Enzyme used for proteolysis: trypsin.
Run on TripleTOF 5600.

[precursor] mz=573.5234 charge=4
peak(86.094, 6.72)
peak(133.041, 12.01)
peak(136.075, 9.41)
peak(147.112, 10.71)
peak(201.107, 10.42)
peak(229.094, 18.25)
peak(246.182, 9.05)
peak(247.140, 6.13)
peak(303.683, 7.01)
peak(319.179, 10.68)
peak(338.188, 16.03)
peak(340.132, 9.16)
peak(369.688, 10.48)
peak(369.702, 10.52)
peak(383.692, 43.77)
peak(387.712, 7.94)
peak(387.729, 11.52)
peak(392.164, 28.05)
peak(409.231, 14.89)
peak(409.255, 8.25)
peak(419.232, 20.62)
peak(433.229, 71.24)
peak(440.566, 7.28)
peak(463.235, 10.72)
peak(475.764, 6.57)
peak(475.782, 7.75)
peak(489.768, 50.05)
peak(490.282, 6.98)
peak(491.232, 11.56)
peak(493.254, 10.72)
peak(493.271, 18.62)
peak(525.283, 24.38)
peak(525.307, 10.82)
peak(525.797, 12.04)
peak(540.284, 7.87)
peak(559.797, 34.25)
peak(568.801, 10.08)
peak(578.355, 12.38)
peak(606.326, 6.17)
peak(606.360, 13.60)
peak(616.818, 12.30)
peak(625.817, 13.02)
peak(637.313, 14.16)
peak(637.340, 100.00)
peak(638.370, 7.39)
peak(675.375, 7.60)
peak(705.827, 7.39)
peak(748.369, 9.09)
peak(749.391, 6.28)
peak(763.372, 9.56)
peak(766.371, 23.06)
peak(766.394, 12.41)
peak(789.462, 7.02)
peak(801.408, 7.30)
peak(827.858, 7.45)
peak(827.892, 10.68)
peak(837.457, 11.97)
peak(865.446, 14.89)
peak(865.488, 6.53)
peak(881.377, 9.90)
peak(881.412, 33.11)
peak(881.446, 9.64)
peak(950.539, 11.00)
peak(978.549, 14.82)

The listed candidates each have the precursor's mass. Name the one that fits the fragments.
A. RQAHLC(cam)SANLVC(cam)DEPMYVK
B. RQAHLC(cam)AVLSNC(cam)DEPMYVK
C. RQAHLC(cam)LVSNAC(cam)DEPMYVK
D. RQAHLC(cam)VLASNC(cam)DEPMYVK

Candidate D.

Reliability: very high, 99%
Annotated peaks: immonium L/I 86.094, immonium Y 136.075, y_1+ 147.112, y_2+ 246.182, b_4++ 247.140, b_3-H2O+ 338.188, b_6++ 383.692, int(PMY) 392.164, b_7++ 433.229, b_8++ 489.768, int(PMYV) 491.232, b_4+ 493.271, b_9++ 525.283, y_4+ 540.284, b_10-H2O++ 559.797, b_10++ 568.801, b_11-H2O++ 616.818, b_11++ 625.817, y_5+ 637.340, b_12++ 705.827, b_6-H2O+ 748.369, b_6+ 766.371, b_7+ 865.446, y_7+ 881.412, a_8+ 950.539, b_8+ 978.549